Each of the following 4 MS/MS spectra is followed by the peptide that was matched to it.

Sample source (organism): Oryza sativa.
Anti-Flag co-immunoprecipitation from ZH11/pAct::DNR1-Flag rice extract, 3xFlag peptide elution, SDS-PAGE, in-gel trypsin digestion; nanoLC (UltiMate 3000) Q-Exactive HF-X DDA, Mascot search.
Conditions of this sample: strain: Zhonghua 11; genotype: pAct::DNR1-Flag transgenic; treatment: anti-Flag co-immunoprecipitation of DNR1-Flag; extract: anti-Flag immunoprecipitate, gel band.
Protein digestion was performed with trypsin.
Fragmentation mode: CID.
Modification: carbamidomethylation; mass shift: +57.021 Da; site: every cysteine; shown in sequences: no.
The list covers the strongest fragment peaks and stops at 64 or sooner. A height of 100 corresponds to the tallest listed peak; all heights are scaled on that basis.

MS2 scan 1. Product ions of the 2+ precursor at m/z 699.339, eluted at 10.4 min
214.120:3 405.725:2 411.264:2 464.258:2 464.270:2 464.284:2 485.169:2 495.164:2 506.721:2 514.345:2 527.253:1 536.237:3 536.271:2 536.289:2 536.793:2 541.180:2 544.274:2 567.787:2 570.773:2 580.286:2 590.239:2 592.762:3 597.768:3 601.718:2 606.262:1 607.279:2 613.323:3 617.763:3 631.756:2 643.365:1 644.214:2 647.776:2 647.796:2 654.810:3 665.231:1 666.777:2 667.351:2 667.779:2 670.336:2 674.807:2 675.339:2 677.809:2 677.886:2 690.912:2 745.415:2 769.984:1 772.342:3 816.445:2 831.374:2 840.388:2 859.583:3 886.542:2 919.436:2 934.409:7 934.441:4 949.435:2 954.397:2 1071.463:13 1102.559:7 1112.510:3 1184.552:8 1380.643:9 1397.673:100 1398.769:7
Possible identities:
1. NVIHGSDSVENAR (fairly high, 90%)
Peak annotations: 214.120 -> b(2); 464.258 -> b(4); 536.237 -> y(10)++; 675.339 -> y(6); 772.342 -> y(7)-H2O; 934.409 -> y(9); 1071.463 -> y(10); 1184.552 -> y(11)

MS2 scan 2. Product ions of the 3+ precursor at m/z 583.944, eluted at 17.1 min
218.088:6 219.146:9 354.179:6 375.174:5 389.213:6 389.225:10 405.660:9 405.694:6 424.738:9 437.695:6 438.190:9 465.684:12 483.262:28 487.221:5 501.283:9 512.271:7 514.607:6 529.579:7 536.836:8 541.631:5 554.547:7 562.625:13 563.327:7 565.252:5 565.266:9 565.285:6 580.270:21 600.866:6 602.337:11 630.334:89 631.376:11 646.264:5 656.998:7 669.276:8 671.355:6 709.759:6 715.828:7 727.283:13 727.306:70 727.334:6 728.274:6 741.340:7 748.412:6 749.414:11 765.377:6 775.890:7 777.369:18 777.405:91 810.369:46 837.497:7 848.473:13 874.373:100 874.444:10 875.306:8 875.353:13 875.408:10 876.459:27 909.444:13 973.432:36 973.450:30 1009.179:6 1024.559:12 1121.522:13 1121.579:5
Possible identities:
1. RAPSAFFVFM(ox)EEFR (fairly high, 90%)
Peak annotations: 389.213 -> b(7)++; 405.694 -> y(6)-CH4SO++; 437.695 -> y(6)++; 483.262 -> b(5); 487.221 -> y(7)++; 512.271 -> b(9)++; 580.270 -> y(4); 602.337 -> a(6); 630.334 -> b(6); 727.306 -> y(5); 777.405 -> b(7); 848.473 -> a(8); 874.373 -> y(6); 876.459 -> b(8); 909.444 -> y(7)-CH4SO; 973.450 -> y(7)

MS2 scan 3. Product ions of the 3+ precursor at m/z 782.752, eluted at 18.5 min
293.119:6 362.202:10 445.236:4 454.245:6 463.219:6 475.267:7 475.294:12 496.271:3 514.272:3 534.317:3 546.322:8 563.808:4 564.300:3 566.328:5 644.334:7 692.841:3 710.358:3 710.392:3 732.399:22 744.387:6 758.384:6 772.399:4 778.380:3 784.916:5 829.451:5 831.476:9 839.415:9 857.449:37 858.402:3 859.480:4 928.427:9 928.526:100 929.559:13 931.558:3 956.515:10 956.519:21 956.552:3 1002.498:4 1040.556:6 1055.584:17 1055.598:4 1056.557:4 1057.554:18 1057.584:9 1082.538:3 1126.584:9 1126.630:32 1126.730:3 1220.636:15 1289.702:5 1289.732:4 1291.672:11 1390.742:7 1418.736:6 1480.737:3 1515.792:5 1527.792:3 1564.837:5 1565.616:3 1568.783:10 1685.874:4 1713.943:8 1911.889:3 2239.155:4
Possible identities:
1. IKDWTNVVVAYEPVWAIGTGK (high, 99%)
Peak annotations: 362.202 -> y(4); 454.245 -> internal PVWA; 463.219 -> internal VAYE; 475.294 -> y(5); 546.322 -> y(6); 563.808 -> b(10)++; 644.334 -> b(5); 732.399 -> y(7); 758.384 -> b(6); 831.476 -> y(8); 857.449 -> b(7); 928.526 -> y(9); 956.519 -> b(8); 1040.556 -> y(10)-NH3; 1055.584 -> b(9); 1057.554 -> y(10); 1126.630 -> b(10); 1220.636 -> y(11); 1289.702 -> b(11); 1291.672 -> y(12); 1390.742 -> y(13); 1418.736 -> b(12); 1515.792 -> b(13); 1685.874 -> y(16)-NH3

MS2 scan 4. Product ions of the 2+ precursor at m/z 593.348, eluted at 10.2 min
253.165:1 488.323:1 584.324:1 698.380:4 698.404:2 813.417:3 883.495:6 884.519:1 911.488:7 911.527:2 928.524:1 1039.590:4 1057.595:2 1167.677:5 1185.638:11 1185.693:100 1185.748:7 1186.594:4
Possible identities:
1. LRAEIDNVKK (fairly high, 85%)
Peak annotations: 253.165 -> b(2)-NH3; 488.323 -> y(4); 698.380 -> b(6); 883.495 -> a(8); 911.488 -> b(8); 1039.590 -> b(9); 1185.693 -> parent